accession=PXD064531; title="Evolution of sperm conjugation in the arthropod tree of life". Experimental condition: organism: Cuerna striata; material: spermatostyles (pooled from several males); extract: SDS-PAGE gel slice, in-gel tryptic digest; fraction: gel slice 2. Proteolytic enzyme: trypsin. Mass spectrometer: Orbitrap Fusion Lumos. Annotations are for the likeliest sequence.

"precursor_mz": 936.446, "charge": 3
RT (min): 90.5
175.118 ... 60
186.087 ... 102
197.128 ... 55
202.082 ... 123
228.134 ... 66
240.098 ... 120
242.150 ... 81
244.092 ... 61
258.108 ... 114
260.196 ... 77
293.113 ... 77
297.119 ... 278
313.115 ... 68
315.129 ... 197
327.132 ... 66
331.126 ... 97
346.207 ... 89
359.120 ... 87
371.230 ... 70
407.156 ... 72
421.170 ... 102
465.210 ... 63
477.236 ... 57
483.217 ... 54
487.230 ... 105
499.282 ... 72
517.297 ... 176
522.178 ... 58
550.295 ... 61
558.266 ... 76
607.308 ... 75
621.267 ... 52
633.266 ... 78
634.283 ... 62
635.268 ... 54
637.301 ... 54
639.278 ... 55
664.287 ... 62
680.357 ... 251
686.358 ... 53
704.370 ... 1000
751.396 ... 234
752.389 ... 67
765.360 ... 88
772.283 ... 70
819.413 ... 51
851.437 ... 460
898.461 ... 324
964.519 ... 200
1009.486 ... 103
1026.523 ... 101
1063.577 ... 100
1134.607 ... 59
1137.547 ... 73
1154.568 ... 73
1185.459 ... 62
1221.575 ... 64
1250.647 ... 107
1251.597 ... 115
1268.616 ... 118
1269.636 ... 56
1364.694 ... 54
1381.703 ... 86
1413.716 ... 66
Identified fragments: 260.196 (y2) | 517.297 (y4) | 680.357 (y5) | 751.396 (y6) | 898.461 (y7) | 1026.523 (y8) | 1154.568 (y9) | 1268.616 (y10) | 1381.703 (y11) | 315.129 (b3) | 664.287 (b6) | 1185.459 (b10) | 371.230 (y3-NH3) | 499.282 (y4-H2O) | 1009.486 (y8-NH3) | 1137.547 (y9-NH3) | 1251.597 (y10-NH3) | 1364.694 (y11-NH3) | 297.119 (b3-H2O) | 483.217 (b5-H2O) | 359.120 (int(NED)) | 407.156 (int(YNE)) | 421.170 (int(YEQ)) | 522.178 (int(YNED))
Peptide call: EGQVSYYNEDIQLNQQFAYEQIK [almost certain]
Chemical formula: C125H183N31O43; Calculated mass: 2806.3086 Da; Cleavages seen: 12 of 22; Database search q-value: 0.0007; Neutral mass: 2806.316 Da; Stretches of unproven order: E1-Q3, V4-Y6, Y7-D10, I11-Q12, E20-Q21, I22-K23